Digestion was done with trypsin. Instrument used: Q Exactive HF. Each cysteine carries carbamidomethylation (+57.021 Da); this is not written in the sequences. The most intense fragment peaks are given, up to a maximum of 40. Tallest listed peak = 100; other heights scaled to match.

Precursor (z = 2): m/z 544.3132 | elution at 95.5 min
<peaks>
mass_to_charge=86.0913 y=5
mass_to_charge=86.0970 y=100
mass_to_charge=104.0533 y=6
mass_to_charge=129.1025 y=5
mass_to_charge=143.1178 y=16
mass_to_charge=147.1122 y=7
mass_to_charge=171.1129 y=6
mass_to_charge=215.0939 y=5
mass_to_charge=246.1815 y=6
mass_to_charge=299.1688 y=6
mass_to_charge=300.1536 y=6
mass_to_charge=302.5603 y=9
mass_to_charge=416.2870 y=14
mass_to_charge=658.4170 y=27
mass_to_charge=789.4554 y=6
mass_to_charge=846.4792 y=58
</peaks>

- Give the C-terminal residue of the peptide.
  K = lysine.

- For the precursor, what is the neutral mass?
  First m/z − 1.00728, then × 2: 1086.612 Da.

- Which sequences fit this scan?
  - AGLGMLEGLVK - 0.99

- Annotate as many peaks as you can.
  imm L/I (86.0970); imm M (104.0533); y1-H2O (129.1025); int(GL-CO) (143.1178); y1 (147.1122); int(GL) (171.1129); y2 (246.1815); b4 (299.1688); int(LEG) (300.1536); y4 (416.2870); y6 (658.4170); y7 (789.4554); y8 (846.4792)

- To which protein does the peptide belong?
  Uracil phosphoribosyltransferase (upp, A0ACD4B8R1, Microbacterium maritypicum), residues 79 to 89.

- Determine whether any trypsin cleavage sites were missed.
  None present.